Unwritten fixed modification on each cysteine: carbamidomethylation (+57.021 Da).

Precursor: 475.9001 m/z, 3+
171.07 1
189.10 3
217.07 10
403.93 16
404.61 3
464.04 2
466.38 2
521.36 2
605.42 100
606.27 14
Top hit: SEPAPDKNDEPVK
Certainty: tentative
Other possibilities: n/a
Ions assigned: 189.10 -> a2, 217.07 -> b2, 403.93 -> y11(3+), 605.42 -> y11(2+)

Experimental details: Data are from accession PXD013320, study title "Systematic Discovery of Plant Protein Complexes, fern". Material from Ceratopteris richardii was analysed. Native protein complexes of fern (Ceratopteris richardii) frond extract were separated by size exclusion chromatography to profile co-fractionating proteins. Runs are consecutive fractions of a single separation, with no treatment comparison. Conditions of this sample: run type: fraction series; material: frond extract; extract: native extract, size exclusion chromatography. The digestion used trypsin. The measurements were made on Orbitrap Fusion. The fragment scans are low resolution (about ±0.5 m/z).